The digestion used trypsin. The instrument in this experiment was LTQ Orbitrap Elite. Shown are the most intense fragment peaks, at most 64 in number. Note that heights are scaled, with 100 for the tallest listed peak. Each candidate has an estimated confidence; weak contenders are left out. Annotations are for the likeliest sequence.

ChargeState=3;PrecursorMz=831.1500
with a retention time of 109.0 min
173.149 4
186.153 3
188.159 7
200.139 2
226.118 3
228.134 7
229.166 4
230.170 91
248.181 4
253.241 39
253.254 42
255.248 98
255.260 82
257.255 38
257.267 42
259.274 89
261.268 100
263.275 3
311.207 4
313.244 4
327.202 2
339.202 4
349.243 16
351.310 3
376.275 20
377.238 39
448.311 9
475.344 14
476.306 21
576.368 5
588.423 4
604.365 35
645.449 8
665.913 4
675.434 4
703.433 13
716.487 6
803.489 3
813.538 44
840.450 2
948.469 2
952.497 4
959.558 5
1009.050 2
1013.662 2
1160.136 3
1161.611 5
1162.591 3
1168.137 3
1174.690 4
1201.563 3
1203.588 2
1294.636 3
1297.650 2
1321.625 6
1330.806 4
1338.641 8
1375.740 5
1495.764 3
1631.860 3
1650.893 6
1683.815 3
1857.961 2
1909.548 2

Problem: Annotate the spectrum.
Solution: 226.12 internal PAG; 230.17 whole tag; 327.20 internal VQV; 339.20 internal PAGI; 349.24 a1; 376.28 y1; 377.24 b1; 448.31 a2; 475.34 y2; 476.31 b2; 576.37 a3; 588.42 y3; 604.37 b3; 645.45 y4; 665.91 y8^2+; 675.43 a4; 703.43 b4; 716.49 y5; 813.54 y6; 952.50 b13^2+; 959.56 b6; 1009.05 b14^2+; 1161.61 b8; 1321.63 b9

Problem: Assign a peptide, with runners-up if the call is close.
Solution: (+229.16)-FVQVQQSDC(+57.02)K(+229.16)PAGIVK(+229.16)
ID confidence: near certain, 99%
Lower-ranked matches: none

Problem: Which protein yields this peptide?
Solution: Cystatin domain-containing protein (MGAL_10B014827, A0A8B6GXU9), residues 99 to 114.

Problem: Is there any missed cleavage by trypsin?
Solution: Missed sites: 0.

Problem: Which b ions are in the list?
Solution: b1, b2, b3, b4, b6, b8, b9, b13 and b14.

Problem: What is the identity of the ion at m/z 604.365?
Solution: m/z 604.365 = b3; the first 3 residues (FVQ), charge 1+.